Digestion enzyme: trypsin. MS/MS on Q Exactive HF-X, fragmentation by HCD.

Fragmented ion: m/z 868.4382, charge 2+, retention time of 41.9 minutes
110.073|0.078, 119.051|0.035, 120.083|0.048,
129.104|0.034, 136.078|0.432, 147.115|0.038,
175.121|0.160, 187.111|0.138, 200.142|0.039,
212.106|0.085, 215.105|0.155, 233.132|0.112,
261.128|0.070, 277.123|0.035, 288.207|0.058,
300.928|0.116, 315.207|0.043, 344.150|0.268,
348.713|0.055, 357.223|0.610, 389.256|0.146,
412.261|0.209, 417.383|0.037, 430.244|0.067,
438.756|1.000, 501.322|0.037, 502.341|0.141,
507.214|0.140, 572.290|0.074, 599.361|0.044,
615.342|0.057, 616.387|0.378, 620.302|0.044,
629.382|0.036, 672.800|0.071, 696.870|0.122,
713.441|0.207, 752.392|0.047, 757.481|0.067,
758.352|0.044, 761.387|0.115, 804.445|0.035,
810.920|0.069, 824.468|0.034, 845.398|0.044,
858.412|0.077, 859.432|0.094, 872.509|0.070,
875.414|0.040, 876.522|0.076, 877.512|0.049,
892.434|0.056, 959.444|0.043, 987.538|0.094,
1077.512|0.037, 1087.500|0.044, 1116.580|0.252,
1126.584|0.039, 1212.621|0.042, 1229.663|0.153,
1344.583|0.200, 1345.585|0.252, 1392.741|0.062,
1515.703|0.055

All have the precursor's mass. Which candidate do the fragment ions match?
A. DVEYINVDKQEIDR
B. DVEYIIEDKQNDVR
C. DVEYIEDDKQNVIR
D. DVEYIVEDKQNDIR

Which one? C, DVEYIEDDKQNVIR. Ion types: b and y; matched: 10 for A, 10 for B, 16 for C and 11 for D.

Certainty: 99%
Ions assigned: y1 (175.121); y2 (288.207); y4 (501.322); y5 (629.382); y6 (757.481); y7 (872.509); y8 (987.538); y9 (1116.580); y10 (1229.663); y10++ (615.342); y11 (1392.741); y11++ (696.870); y12++ (761.387); y13++ (810.920); b2 (215.105); b3 (344.150); b4 (507.214); b5 (620.302); y12-H2O++ (752.392); a2 (187.111); parent-H2O++ (859.432); imm Y (136.078)